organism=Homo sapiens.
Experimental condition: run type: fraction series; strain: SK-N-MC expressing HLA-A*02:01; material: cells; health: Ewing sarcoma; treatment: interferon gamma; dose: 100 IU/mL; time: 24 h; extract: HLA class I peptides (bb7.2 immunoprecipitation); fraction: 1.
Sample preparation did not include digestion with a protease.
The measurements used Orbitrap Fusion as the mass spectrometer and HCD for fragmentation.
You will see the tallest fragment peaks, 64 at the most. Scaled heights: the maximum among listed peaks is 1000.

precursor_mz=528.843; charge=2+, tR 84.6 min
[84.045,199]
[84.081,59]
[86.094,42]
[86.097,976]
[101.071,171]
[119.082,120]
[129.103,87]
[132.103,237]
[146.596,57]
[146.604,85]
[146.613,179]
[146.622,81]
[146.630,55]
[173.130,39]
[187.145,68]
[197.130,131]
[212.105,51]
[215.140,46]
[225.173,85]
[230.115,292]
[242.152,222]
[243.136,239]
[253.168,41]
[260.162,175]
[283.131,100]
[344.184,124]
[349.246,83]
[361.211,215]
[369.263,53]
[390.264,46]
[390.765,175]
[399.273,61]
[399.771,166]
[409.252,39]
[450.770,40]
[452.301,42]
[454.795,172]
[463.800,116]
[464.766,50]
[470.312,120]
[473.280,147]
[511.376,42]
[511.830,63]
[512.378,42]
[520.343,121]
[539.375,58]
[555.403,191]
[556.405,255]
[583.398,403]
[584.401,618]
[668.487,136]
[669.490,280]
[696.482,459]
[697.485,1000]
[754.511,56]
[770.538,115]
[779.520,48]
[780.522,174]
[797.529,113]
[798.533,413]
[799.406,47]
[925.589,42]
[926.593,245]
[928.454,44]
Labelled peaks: y1 = 132.103; y2 = 260.162; y3 = 361.211; b3 = 369.263; b4 = 470.312; b5 = 583.398; b6 = 696.482; b7 = 797.529; b7^2 = 399.273; b8 = 925.589; y2-H2O = 242.152; y2-NH3 = 243.136; y3-NH3 = 344.184; b2-NH3 = 253.168; b4-H2O = 452.301; b7-H2O = 779.520; b7-H2O^2 = 390.264; a5 = 555.403; a6 = 668.487; Imm-Q-NH3 = 84.045; Imm-L/I = 86.097; Imm-Q = 101.071
Assignment: RLVTLITQL [99%]
Modified residues: none
Calculated monoisotopic mass: 1055.6703 Da
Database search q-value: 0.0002
Organism: Homo sapiens
Precursor neutral mass: 1055.671 Da